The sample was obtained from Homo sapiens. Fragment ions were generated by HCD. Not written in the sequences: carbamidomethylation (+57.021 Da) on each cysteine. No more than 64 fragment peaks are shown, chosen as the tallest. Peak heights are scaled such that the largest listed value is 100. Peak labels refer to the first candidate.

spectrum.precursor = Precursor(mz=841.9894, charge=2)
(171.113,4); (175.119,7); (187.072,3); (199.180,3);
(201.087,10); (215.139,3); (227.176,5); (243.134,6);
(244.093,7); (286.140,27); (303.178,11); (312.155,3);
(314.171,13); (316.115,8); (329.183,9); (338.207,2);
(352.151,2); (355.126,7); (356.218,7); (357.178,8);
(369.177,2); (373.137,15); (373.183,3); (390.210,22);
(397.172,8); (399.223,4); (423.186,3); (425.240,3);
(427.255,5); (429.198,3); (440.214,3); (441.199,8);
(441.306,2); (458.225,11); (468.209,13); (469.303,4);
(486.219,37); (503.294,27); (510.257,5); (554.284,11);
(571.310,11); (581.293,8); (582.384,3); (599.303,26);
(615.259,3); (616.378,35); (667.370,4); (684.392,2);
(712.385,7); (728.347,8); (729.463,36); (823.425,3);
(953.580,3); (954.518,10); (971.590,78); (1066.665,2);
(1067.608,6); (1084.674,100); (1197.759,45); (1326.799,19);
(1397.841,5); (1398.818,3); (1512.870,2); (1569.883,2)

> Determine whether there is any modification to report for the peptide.
None to report.

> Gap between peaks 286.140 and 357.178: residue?
The peaks are 71.038 apart, matching alanine (A) with residue mass 71.037.

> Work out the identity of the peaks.
  175.119 y1 +R
  303.178 y3 +GA
  390.210 y4 +S
  503.294 y5 +L
  616.378 y6 +I
  729.463 y7 +L
  971.590 y9 +EL
  1084.674 y10 +I
  1197.759 y11 +I
  1326.799 y12 +E
  1397.841 y13 +A
  1512.870 y14 +D
  1569.883 y15 +G
  171.113 b2 +LG
  286.140 b3 +D
  357.178 b4 +A
  486.219 b5 +E
  599.303 b6 +I
  712.385 b7 +I
  954.518 b9 +EL
  1067.608 b10 +L
  373.183 y4-NH3
  953.580 y9-H2O
  1066.665 y10-H2O
  468.209 b5-H2O
  581.293 b6-H2O
  823.425 b8-H2O
  329.183 a4
  458.225 a5
  571.310 a6
  684.392 a7
  187.072 int. DA
  199.180 int. II-CO
  201.087 int. AE
  215.139 int. EI-CO
  227.176 int. II
  243.134 int. EI
  244.093 int. GDA
  314.171 int. AEI
  316.115 int. DAE
  338.207 int. EII-H2O
  356.218 int. EII
  373.137 int. GDAE
  427.255 int. AEII
  429.198 int. DAEI
  469.303 int. IIEL

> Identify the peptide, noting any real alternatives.
LGDAEIIELLILSGAR
How sure: almost certain, 99%

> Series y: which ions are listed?
y1, y3, y4, y5, y6, y7, y9, y10, y11, y12, y13, y14 and y15.

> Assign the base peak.
m/z 1084.674 is due to y10, that is, the last 10 residues (IELLILSGAR), charge 1+.